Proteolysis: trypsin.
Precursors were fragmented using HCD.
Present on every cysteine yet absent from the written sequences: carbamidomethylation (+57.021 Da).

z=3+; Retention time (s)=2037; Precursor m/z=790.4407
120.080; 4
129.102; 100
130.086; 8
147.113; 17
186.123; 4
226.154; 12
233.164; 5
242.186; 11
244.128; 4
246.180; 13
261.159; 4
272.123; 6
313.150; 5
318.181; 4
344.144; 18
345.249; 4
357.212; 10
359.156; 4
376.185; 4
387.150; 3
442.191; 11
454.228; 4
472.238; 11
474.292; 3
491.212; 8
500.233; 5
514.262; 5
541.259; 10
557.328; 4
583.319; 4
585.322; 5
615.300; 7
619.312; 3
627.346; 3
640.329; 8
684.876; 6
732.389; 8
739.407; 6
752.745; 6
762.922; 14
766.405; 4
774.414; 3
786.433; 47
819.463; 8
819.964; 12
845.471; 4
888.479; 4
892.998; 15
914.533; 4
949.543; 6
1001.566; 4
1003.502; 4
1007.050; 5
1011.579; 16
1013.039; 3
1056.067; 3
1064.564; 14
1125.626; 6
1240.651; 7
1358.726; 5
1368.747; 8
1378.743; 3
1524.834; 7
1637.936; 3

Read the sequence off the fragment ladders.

Precursor m/z 790.4407 at 3+ works out to 2368.300 Da neutral mass.

y ladder (C-terminus first), start = water + proton (19.018):
y1 147.113: +128.095 = K
y2 246.180: +99.067 = V
y3 345.249: +99.069 = V
y4 474.292: +129.043 = E
y? 786.433: +312.141 = a gap of unknown composition
y? 914.533: +128.100 = K
y? 1011.579: +97.046 = P
y? 1125.626: +114.047 = N
y? 1240.651: +115.025 = D
y? 1368.747: +128.096 = K
y? 1524.834: +156.087 = a gap (could be R, or G + V, in either order)
Delta mass, final y ion to intact peptide (MH+): 844.47 = a gap of unknown composition

Reading the b ions from the N-terminus, with a proton (1.007) as the start:
b2 242.186: +241.179 = a gap (could be K + L/I, in either order)
b3 357.212: +115.026 = D
b4 472.238: +115.026 = D
b5 585.322: +113.084 = L/I
b6 732.389: +147.067 = F
b7 845.471: +113.082 = L/I
b? 1001.566: +156.095 = a gap (could be R, or G + V, in either order)
b? 1358.726: +357.160 = a gap of unknown composition

So far the sequence reads (241.179 Da)DDLFL(156.095 Da)KDNPK(312.141 Da)EVVK, with masses in place of the unread parts. Leu and Ile weigh the same, so both are written L.

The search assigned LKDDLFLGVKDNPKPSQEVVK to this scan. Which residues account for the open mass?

LK weighs 241.179, for the gap of 241.179.
GV weighs 156.090, for the gap of 156.095.
PSQ weighs 312.143, for the gap of 312.141.
The peptide's calculated mass is 2368.300 Da.

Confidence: 99%
Ions assigned: {"147.113": "y1", "246.180": "y2", "345.249": "y3", "474.292": "y4", "786.433": "y7", "914.533": "y8", "1011.579": "y9", "1125.626": "y10", "1240.651": "y11", "1368.747": "y12", "684.876": "y12^2", "1524.834": "y14", "762.922": "y14^2", "819.463": "y15^2", "892.998": "y16^2", "949.543": "y17^2", "1007.050": "y18^2", "1064.564": "y19^2", "752.745": "y20^3", "242.186": "b2", "357.212": "b3", "472.238": "b4", "585.322": "b5", "732.389": "b6", "845.471": "b7", "1001.566": "b9", "1358.726": "b12", "1013.039": "b18^2", "129.102": "y1-H2O", "130.086": "y1-NH3", "454.228": "b4-H2O", "557.328": "a5", "226.154": "PK internal", "233.164": "LF-CO internal", "244.128": "KD internal", "261.159": "LF internal", "313.150": "PSQ internal", "318.181": "FLG internal", "344.144": "DDL internal", "359.156": "KDD internal", "376.185": "DLF internal", "442.191": "PSQE internal", "491.212": "DDLF internal", "541.259": "PSQEV internal", "640.329": "PSQEVV internal", "120.080": "immonium F", "819.964": "y15^2 iso1"}